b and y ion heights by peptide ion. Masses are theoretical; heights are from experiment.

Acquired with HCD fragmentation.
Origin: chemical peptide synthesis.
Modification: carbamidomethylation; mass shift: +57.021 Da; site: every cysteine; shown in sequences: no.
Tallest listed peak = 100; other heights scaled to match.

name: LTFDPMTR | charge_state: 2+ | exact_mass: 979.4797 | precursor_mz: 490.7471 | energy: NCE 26
      peak         mz  Intensity      label
         1    175.119          1         y1
         2    215.139         34         b2
         3    252.634         12      y4^2+
         4    276.167          1         y2
         5    383.681          2      y6^2+
         6    407.207          2         y3
         7    434.205          3      y7^2+
         8    477.234          5         b4
         9    504.260        100         y4
        10    619.287         25         y5
        11    766.355         77         y6
        12    867.403         27         y7

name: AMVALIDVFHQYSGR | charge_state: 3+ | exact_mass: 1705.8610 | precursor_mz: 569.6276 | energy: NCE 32
      peak         mz  Intensity      label
         1    175.119          4         y1
         2    203.085         86         b2
         3    232.140          4         y2
         4    302.153         32         b3
         5    319.172          8         y3
         6    373.190         11         b4
         7    374.180         19      y6^2+
         8    447.714         18      y7^2+
         9    482.236         21         y4
        10    486.274          4         b5
        11    497.249         20      y8^2+
        12    554.762         51      y9^2+
        13    610.294         34         y5
        14    611.304         82     y10^2+
        15    667.846         67     y11^2+
        16    694.855          4     b12^2+
        17    703.365        100     y12^2+
        18    747.353         49         y6
        19    752.899         50     y13^2+
        20    818.419          1     y14^2+
        21    894.422         48         y7
        22    993.490         15         y8
        23   1108.517         44         y9
        24   1221.601         14        y10
        25   1334.685          2        y11

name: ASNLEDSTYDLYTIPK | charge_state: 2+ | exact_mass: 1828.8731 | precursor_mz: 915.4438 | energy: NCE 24
      peak         mz  Intensity      label
         1    147.113          3         y1
         2    159.076          2         b2
         3    244.166        100         y2
         4    273.119         41         b3
         5    357.250         14         y3
         6    386.203         28         b4
         7    458.297         17         y4
         8    515.246         17         b5
         9    621.361         17         y5
        10    630.273         10         b6
        11    717.305          4         b7
        12    734.445          9         y6
        13    779.388          3     y13^2+
        14    818.353          3         b8
        15    836.409          3     y14^2+
        16    849.472         17         y7
        17    879.925          1     y15^2+
        18    981.416          2         b9
        19   1012.535         25         y8
        20   1096.443          4        b10
        21   1113.583         21         y9
        22   1200.615         32        y10
        23   1209.527          5        b11
        24   1315.642         72        y11
        25   1372.590          5        b12
        26   1444.684         68        y12
        27   1473.638          2        b13
        28   1557.768         12        y13
        29   1586.722          4        b14

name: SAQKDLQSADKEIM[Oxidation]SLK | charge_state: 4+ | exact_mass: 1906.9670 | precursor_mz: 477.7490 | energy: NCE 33
      peak         mz  Intensity      label
         1    147.113         51         y1
         2    159.076         85         b2
         3    260.197         14         y2
         4    265.632          3      b5^2+
         5    287.135         15         b3
         6    322.174          3      b6^2+
         7    327.176          2      y8^3+
         8    347.229         17         y3
         9    386.203          5      b7^2+
        10    415.230          5         b4
        11    432.747         23      y7^2+
        12    490.260         30      y8^2+
        13    494.264         18         y4
        14    525.779         28      y9^2+
        15    530.257         36         b5
        16    541.287         12     y14^3+
        17    569.295        100     y10^2+
        18    583.973          2     y15^3+
        19    586.799          3     b11^2+
        20    607.348         24         y5
        21    607.652         10     y16^3+
        22    633.324          9     y11^2+
        23    643.341         28         b6
        24    651.320          3     b12^2+
        25    689.866          9     y12^2+
        26    736.391         33         y6
        27    747.379         28     y13^2+
        28    771.400          7         b7
        29    811.427         11     y14^2+
        30    864.486         10         y7
        31    979.513          8         y8
        32   1050.550          3         y9
        33   1137.582          2        y10

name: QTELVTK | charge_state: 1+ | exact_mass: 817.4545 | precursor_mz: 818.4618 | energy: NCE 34
      peak         mz  Intensity      label
         1    147.113         17         y1
         2    230.114         61         b2
         3    248.160         69         y2
         4    347.229         50         y3
         5    359.156        100         b3
         6    460.313         38         y4
         7    472.240         88         b4
         8    571.309         20         b5
         9    589.356         24         y5
        10    672.356          7         b6
        11    690.403          6         y6

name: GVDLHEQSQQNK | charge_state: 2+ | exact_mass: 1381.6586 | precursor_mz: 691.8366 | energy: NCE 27
      peak         mz  Intensity      label
         1    147.113         15         y1
         2    157.097         10         b2
         3    261.156         34         y2
         4    272.124         53         b3
         5    385.208          9         b4
         6    389.214         16         y3
         7    499.736         91      y8^2+
         8    517.273          8         y4
         9    522.267         45         b5
        10    556.278        100      y9^2+
        11    561.762          4     b10^2+
        12    604.305         32         y5
        13    613.792         77     y10^2+
        14    618.784          4     b11^2+
        15    651.310         38         b6
        16    663.326          5     y11^2+
        17    732.363         36         y6
        18    779.368         32         b7
        19    861.406         84         y7
        20    866.400         16         b8
        21    994.459         24         b9
        22    998.465         77         y8
        23   1111.549          6         y9
        24   1122.517         32        b10
        25   1226.576         10        y10
        26   1236.560         15        b11